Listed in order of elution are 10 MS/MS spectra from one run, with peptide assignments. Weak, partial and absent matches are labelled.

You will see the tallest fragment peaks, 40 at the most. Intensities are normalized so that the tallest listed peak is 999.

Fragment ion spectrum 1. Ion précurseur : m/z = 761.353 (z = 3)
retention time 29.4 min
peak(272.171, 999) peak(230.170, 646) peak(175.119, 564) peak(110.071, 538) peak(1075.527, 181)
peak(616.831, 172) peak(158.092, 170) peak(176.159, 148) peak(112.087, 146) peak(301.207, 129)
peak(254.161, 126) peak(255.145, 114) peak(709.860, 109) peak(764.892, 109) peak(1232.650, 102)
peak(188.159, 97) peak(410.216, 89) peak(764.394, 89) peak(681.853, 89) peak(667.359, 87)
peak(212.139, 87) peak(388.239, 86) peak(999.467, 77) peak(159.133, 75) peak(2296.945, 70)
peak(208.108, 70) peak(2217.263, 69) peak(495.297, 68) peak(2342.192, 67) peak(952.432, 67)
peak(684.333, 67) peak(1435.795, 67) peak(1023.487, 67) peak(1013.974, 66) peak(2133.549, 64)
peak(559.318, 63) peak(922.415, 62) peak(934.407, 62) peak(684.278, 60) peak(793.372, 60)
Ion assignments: {"110.071": "imm. H", "112.087": "imm. R-NH3", "158.092": "y1-NH3", "175.119": "y1", "230.170": "whole tag", "254.161": "y2-H2O", "255.145": "y2-NH3", "272.171": "y2", "301.207": "b1", "388.239": "b2", "559.318": "b6^2", "616.831": "b7^2", "709.860": "b9^2", "1232.650": "b7"}
Ranked matches:
1) [+229.1629]-ASK[+229.1629]NEEDEGHSNSS[+79.9663]PR - 75%
2) [+229.1629]-ASK[+229.1629]NEEDEGHS[+79.9663]NSSPR - 10%
Localization is not certain.

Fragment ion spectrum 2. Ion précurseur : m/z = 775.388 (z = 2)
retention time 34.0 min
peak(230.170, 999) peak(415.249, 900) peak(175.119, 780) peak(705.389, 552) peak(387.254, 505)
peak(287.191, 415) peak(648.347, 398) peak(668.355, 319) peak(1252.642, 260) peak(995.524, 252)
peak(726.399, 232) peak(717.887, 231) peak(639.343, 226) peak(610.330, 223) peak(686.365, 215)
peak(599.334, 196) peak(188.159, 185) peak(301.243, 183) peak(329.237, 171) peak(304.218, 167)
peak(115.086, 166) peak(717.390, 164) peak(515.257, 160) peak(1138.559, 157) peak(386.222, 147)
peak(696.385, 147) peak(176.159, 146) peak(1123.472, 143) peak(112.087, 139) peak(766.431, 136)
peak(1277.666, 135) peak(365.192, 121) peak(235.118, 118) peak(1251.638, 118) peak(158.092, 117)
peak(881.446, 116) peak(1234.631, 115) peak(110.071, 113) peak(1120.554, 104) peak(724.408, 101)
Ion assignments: {"112.087": "imm. R-NH3", "158.092": "y1-NH3", "175.119": "y1", "230.170": "whole tag", "287.191": "b1", "387.254": "a2", "415.249": "b2", "599.334": "b4", "610.330": "internal PQRLD", "639.343": "b10-H3PO4^2", "668.355": "b5-H3PO4", "726.399": "parent-H3PO4^2", "766.431": "y6-H2O", "1277.666": "b10-H3PO4"}
Ranked matches:
1) [+229.1629]-GQPSS[+79.9663]PQRLDR - 98%

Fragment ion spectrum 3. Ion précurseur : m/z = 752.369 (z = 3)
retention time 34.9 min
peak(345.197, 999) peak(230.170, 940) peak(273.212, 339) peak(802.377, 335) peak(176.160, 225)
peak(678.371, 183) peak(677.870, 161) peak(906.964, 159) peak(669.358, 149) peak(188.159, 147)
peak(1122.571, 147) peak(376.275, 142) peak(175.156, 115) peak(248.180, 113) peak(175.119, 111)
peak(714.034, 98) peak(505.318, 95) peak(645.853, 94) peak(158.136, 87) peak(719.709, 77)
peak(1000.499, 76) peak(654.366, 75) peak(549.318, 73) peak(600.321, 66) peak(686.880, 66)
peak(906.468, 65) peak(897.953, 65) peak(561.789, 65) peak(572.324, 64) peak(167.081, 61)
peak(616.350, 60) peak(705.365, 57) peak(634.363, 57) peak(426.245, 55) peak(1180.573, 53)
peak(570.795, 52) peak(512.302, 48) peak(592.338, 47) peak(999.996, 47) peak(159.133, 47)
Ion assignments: {"230.170": "whole tag", "345.197": "b1", "376.275": "y1", "505.318": "y2", "549.318": "y7-NH3^2", "572.324": "a4", "592.338": "y8-H2O^2", "600.321": "b4", "616.350": "y3-H2O", "634.363": "y3", "677.870": "y11-H2O^2", "678.371": "y11-NH3^2", "686.880": "y11^2", "906.468": "y16-H3PO4^2", "906.964": "y16-H3PO4^2 iso1"}
Ranked matches:
1) [+229.1629]-DPSAS[+79.9663]N[+0.9840]GGGSPARREEK[+229.1629] at M+1 - 70%
2) [+229.1629]-DPSASNGGGS[+79.9663]PARREEK[+229.1629] at M+2 - 10%

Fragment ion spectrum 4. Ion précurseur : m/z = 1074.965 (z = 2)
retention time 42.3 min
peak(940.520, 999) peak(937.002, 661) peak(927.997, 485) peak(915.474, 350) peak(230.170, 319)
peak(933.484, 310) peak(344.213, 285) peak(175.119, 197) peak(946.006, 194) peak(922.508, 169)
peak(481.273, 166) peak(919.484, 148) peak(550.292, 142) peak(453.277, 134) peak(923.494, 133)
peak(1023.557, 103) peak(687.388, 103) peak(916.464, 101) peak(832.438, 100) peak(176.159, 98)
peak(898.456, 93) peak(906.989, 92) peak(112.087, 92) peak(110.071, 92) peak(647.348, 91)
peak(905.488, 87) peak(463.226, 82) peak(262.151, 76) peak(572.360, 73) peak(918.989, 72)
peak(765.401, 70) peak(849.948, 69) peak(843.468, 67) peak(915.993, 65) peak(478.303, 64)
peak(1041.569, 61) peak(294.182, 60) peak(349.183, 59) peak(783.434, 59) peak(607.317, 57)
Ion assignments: {"110.071": "imm. H", "112.087": "imm. R-NH3", "175.119": "y1", "230.170": "whole tag", "262.151": "y2", "294.182": "internal PPV", "344.213": "b1", "349.183": "y3", "453.277": "a2", "463.226": "y4", "478.303": "internal PPVAL", "481.273": "b2", "550.292": "b3-H3PO4", "607.317": "b4-H3PO4", "647.348": "y6", "843.468": "y8", "922.508": "y9-H2O", "923.494": "y9-NH3", "940.520": "y9", "1023.557": "y10-H3PO4"}
Ranked matches:
1) [+229.1629]-NHS[+79.9663]GS[+79.9663]RT[+79.9663]PPVALNSSR - 90%

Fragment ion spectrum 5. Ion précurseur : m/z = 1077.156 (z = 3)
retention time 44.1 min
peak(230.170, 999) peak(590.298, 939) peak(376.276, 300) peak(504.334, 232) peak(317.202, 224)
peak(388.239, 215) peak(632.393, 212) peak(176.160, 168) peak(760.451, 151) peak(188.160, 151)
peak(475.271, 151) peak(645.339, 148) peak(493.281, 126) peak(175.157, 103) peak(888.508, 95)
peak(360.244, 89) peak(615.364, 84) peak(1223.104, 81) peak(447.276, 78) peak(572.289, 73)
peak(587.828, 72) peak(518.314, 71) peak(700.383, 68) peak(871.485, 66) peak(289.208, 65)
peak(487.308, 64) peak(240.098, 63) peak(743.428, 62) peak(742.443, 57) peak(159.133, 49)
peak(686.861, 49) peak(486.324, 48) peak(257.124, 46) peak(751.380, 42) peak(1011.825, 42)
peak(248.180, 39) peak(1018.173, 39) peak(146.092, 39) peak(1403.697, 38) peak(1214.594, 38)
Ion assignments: {"230.170": "whole tag", "257.124": "internal QQ", "289.208": "a1", "317.202": "b1", "360.244": "a2", "376.276": "y1", "388.239": "b2", "447.276": "a3", "475.271": "b3", "486.324": "y2-H2O", "487.308": "y2-NH3", "504.334": "y2", "572.289": "b4-H2O", "587.828": "b8-H3PO4^2", "590.298": "b4", "615.364": "y3-NH3", "632.393": "y3", "645.339": "b9-H3PO4^2", "742.443": "y4-H2O", "743.428": "y4-NH3", "760.451": "y4", "871.485": "y5-NH3", "888.508": "y5", "1403.697": "y9"}
Ranked matches:
1) [+229.1629]-SASN[+0.9840]GSK[+229.1629]T[+79.9663]DT[+79.9663]EEEEEQQQQQK[+229.1629] - 90%

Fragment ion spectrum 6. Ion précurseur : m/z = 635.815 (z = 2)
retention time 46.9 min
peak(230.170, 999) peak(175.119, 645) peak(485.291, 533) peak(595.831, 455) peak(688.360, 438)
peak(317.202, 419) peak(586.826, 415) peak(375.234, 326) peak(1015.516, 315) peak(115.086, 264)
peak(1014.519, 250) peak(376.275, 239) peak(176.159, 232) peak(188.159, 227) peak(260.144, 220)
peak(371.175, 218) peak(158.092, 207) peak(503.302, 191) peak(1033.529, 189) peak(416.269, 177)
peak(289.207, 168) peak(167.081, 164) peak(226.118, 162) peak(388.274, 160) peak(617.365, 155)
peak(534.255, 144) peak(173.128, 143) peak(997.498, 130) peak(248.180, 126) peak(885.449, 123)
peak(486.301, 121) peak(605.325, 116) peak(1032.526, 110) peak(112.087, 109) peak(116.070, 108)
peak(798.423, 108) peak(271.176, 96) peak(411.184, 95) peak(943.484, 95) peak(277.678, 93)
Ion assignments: {"112.087": "imm. R-NH3", "158.092": "y1-NH3", "175.119": "y1", "230.170": "whole tag", "271.176": "y2-NH3", "289.207": "a1", "317.202": "b1", "375.234": "y3", "388.274": "a2", "416.269": "b2", "485.291": "b3-H3PO4", "586.826": "parent-H3PO4^2", "688.360": "y6", "798.423": "b6-H3PO4", "885.449": "b7-H3PO4"}
Ranked matches:
1) [+229.1629]-SVS[+79.9663]PSESLR - 98%

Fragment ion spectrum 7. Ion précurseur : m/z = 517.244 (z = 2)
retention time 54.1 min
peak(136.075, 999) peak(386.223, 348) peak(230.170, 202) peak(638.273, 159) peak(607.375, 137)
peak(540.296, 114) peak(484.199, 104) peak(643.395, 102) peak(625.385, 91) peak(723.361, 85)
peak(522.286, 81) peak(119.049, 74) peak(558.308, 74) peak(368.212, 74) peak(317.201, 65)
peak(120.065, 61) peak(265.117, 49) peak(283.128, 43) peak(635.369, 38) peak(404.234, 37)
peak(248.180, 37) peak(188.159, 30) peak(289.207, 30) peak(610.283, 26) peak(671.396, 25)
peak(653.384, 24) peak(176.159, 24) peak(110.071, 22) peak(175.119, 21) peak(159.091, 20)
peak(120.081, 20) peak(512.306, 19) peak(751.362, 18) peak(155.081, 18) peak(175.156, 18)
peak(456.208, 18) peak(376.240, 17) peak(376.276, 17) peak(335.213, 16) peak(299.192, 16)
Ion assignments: {"120.065": "y1", "136.075": "imm. Y", "155.081": "internal PG", "230.170": "whole tag", "265.117": "y2-H2O", "283.128": "y2", "289.207": "a1", "317.201": "b1", "386.223": "b2-H3PO4", "456.208": "a2", "484.199": "b2", "540.296": "b4-H3PO4", "610.283": "a4", "638.273": "b4", "653.384": "b5-H3PO4", "723.361": "a5", "751.362": "b5"}
Ranked matches:
1) [+229.1629]-SS[+79.9663]PGLYT - 98%

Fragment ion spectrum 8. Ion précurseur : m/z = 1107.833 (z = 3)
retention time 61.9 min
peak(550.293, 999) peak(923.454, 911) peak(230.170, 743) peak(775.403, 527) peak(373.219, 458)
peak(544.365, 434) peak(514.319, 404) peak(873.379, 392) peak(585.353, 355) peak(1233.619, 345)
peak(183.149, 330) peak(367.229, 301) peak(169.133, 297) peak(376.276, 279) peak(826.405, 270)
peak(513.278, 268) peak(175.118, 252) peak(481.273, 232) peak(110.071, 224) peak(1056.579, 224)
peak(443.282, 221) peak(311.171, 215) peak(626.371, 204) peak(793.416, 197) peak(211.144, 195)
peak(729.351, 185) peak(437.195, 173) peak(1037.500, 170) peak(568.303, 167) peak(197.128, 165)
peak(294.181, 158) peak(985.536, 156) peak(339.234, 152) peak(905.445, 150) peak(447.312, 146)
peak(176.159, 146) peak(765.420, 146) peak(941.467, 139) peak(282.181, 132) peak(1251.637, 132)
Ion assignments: {"110.071": "imm. H", "169.133": "internal PV-CO", "175.118": "y1", "183.149": "internal PL-CO", "197.128": "internal PV", "211.144": "internal PL", "230.170": "whole tag", "282.181": "internal PLA", "311.171": "internal PVN", "339.234": "a1", "367.229": "b1", "373.219": "y3", "437.195": "b6^2", "481.273": "b3", "513.278": "y5-H3PO4", "550.293": "b4-H3PO4", "729.351": "y7-H3PO4", "775.403": "b6-H3PO4", "826.405": "y8-H3PO4", "873.379": "b6", "923.454": "y9-H3PO4", "985.536": "b8-H3PO4", "1037.500": "y10-H3PO4", "1056.579": "b9-H3PO4", "1233.619": "y12-H3PO4"}
Ranked matches:
1) [+229.1629]-HGGS[+79.9663]PQPLATT[+79.9663]PLSQEPVNPPSEAS[+79.9663]PTR - 60%
2) [+229.1629]-HGGS[+79.9663]PQPLATTPLS[+79.9663]QEPVNPPSEAS[+79.9663]PTR - 20%
3) [+229.1629]-HGGS[+79.9663]PQPLAT[+79.9663]TPLSQEPVNPPSEAS[+79.9663]PTR - 15%
Localization is not certain.

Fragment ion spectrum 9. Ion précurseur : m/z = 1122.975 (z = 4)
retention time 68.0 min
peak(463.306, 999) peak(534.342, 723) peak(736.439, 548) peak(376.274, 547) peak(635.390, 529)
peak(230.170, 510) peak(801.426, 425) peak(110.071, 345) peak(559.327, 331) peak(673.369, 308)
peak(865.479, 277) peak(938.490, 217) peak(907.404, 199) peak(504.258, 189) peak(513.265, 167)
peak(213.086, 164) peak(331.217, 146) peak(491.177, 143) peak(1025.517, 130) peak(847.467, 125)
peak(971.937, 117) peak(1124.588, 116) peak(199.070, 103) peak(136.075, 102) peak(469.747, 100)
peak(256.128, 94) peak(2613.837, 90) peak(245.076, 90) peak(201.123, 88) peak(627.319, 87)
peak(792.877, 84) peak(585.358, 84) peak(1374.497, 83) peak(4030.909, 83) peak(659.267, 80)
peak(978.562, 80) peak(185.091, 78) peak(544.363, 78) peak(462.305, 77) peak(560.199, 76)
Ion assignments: {"110.071": "imm. H", "136.075": "imm. Y", "185.091": "internal PD-CO", "213.086": "internal PD", "230.170": "whole tag", "245.076": "internal DE", "331.217": "b1", "376.274": "y1", "463.306": "y2", "469.747": "b6^2", "491.177": "internal PDYD", "504.258": "b7-H3PO4^2", "534.342": "y3", "559.327": "b3", "635.390": "y4", "673.369": "b4", "736.439": "y5", "801.426": "b5", "847.467": "y6-H2O", "865.479": "y6", "938.490": "b6", "978.562": "y7"}
Ranked matches:
1) [+229.1629]-TIN[+0.9840]NQHS[+79.9663]VES[+79.9663]QDNDQPDYDSVASDEDTDLETTASK[+229.1629] at M+1 - 90%

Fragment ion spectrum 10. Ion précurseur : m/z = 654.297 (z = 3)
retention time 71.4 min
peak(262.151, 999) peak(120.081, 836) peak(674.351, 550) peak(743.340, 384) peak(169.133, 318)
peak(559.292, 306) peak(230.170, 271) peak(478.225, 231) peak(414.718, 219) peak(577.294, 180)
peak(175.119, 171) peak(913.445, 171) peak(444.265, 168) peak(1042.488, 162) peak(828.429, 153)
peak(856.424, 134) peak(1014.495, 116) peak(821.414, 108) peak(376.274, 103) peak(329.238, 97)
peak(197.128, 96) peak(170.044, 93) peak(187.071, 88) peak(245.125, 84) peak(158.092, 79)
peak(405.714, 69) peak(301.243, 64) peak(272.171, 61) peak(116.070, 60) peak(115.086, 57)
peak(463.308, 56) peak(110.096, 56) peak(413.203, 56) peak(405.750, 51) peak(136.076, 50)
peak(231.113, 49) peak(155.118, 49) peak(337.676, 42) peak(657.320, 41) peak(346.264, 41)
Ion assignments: {"120.081": "imm. F", "158.092": "y1-NH3", "169.133": "internal PV-CO", "175.119": "y1", "187.071": "internal GE", "197.128": "internal PV", "230.170": "whole tag", "245.125": "y2-NH3", "262.151": "y2", "301.243": "a1", "329.238": "b1", "444.265": "b2", "559.292": "b3", "743.340": "b5-H3PO4", "856.424": "b6-H3PO4", "913.445": "b7-H3PO4", "1042.488": "b8-H3PO4"}
Ranked matches:
1) [+229.1629]-VDDDS[+79.9663]LGEFPVTNSR at M+1 - 50%

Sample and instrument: Source species: Homo sapiens. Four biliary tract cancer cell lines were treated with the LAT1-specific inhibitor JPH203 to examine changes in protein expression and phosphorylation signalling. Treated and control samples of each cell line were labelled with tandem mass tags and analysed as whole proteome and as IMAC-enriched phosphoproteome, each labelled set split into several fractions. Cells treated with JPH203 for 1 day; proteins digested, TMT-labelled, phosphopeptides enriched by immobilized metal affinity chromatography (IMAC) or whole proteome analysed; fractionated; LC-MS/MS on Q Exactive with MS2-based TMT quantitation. Digestion of the proteins employed trypsin. The spectra were recorded on Q Exactive.